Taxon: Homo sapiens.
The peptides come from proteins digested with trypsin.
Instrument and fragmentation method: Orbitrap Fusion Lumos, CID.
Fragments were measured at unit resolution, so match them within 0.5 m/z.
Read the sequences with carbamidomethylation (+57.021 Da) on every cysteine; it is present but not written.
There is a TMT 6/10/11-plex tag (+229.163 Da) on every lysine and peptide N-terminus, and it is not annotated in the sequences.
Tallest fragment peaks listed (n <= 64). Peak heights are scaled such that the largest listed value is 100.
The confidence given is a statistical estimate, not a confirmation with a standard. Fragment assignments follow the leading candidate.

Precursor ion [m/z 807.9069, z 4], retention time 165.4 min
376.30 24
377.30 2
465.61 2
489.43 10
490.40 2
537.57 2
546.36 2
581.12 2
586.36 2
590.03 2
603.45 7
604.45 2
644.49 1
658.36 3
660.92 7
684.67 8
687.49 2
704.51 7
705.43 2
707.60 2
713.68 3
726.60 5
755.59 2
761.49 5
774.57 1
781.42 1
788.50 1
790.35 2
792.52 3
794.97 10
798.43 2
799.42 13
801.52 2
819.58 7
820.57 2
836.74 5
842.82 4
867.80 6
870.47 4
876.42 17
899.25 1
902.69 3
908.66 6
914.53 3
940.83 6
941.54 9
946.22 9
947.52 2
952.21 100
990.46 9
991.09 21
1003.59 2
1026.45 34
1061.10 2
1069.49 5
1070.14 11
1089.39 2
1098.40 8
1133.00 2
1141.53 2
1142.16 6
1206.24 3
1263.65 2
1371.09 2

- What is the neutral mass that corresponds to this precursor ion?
  Neutral mass: 3227.598 Da; formula: (m/z − 1.00728) × 4.

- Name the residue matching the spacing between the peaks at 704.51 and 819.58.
  The distance between the peaks is 115.07, which fits the residue mass of aspartate (D), 115.03.

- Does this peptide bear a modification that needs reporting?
  No, none to report.

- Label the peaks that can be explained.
  376.30 = y1 | 377.30 = y1 isotope | 489.43 = y2 | 490.40 = y2 isotope | 546.36 = y8++ | 590.03 = y9++ | 603.45 = y3 | 604.45 = y3 isotope | 704.51 = y4 | 705.43 = y4 isotope | 819.58 = y5 | 820.57 = y5 isotope | 870.47 = b6-H2O | 947.52 = y6 | 990.46 = b15++ | 1003.59 = b7 | 1026.45 = b16++ | 1069.49 = b17++ | 1141.53 = b19++

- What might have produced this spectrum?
  ANICSLDFHPYGEFVASGSQDTNIK, probability 0.99

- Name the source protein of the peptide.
  Katanin p80 WD40 repeat-containing subunit B1 (KATNB1, Q9BVA0), residues 106 to 130.